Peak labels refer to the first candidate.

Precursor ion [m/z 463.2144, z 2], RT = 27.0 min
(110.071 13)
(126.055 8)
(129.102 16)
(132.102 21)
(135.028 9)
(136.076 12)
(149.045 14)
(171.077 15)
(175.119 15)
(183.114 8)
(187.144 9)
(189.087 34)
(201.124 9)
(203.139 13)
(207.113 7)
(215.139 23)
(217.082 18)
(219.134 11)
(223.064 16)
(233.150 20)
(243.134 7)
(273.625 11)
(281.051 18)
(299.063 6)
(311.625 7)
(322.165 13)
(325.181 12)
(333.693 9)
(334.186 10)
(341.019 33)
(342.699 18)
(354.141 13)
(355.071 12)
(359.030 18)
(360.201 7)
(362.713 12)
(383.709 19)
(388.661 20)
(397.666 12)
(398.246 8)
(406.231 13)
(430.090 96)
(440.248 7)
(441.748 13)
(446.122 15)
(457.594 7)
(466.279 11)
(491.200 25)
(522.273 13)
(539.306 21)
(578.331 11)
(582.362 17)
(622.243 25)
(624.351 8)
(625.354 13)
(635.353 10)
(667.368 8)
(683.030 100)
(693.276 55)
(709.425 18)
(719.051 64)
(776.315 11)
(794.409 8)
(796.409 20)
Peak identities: 693.28 is b(6) | 189.09 is a(2) | 622.24 is b(5) | 491.20 is b(4) | 215.14 is y(2)-H2O | 132.10 is y(1) | 388.66 is b(7)-H2O++ | 233.15 is y(2) | 217.08 is b(2) | 110.07 is imm. H | 354.14 is b(3) | 397.67 is b(7)++ | 776.32 is b(7)-H2O | 311.63 is b(5)++
Putative peptide: SEHHMATL, 0.99
PTMs: none
Formula: C38H60N12O13S
Calculated monoisotopic mass: 924.4124 Da
Mass error: +2.0 ppm
Share of listed intensity explained: 26%
Cleavages seen: 6 of 7
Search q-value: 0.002
Protein match: E3 ubiquitin-protein ligase UBR4 (UBR4, Q5T4S7)
Protein positions: 679-686
Species: Homo sapiens
Measured neutral mass: 924.414 Da
Order not fixed by the main ion series: S1-E2

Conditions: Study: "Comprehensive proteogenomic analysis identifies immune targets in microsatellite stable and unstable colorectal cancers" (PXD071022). Source organism: Homo sapiens. Conditions of this sample: material: primary tumor tissue (colon); clinical group: colorectal adenocarcinoma; extract: HLA class I peptides (W6/32 immunoprecipitation). The peptides were not produced by a protease digestion step. Data were collected on Orbitrap Ascend.